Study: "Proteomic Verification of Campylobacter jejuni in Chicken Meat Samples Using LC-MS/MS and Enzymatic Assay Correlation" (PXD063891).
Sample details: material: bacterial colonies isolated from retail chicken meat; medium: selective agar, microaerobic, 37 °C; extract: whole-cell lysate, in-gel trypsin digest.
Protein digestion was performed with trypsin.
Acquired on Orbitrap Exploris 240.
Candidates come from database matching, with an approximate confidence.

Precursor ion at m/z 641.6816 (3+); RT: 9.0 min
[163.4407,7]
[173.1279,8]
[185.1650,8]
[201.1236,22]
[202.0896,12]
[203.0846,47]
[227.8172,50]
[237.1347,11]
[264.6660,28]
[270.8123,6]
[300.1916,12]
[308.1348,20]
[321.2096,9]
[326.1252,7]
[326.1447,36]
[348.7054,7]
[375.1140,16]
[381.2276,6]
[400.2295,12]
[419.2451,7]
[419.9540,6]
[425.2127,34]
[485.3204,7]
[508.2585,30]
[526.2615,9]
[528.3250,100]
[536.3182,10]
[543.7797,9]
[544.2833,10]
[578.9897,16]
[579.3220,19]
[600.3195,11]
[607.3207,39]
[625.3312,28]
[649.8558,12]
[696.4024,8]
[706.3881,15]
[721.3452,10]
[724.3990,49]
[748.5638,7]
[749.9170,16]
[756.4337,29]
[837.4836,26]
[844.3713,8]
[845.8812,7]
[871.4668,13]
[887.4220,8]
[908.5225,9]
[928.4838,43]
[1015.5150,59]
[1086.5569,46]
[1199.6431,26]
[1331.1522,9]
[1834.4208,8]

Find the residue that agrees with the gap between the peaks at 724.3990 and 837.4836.
For a gap of 113.0846, the match is leucine or isoleucine (L/I), with residue mass 113.0841.

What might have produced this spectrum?
TSHVTVVLASGDDLPQRK - 99%

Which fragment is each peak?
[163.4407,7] ?
[173.1279,8] int VT-CO
[185.1650,8] ?
[201.1236,22] int VT
[202.0896,12] ?
[203.0846,47] ?
[227.8172,50] ?
[237.1347,11] int HV
[264.6660,28] y4²⁺
[270.8123,6] ?
[300.1916,12] int VTV
[308.1348,20] b3-H2O
[321.2096,9] y5²⁺
[326.1252,7] ?
[326.1447,36] b3
[348.7054,7] ?
[375.1140,16] int SGDD
[381.2276,6] ?
[400.2295,12] ?
[419.2451,7] b8²⁺
[419.9540,6] ?
[425.2127,34] b4
[485.3204,7] ?
[508.2585,30] y9²⁺
[526.2615,9] b5
[528.3250,100] y4
[536.3182,10] ?
[543.7797,9] y10²⁺
[544.2833,10] y10²⁺ iso1
[578.9897,16] y16³⁺
[579.3220,19] y16³⁺ iso1
[600.3195,11] y11²⁺
[607.3207,39] b6-H2O
[625.3312,28] b6
[649.8558,12] y12²⁺
[696.4024,8] a7
[706.3881,15] b7-H2O
[721.3452,10] ?
[724.3990,49] b7
[748.5638,7] ?
[749.9170,16] y14²⁺
[756.4337,29] y6
[837.4836,26] b8
[844.3713,8] ?
[845.8812,7] ?
[871.4668,13] y7
[887.4220,8] ?
[908.5225,9] b9
[928.4838,43] y8
[1015.5150,59] y9
[1086.5569,46] y10
[1199.6431,26] y11
[1331.1522,9] ?
[1834.4208,8] ?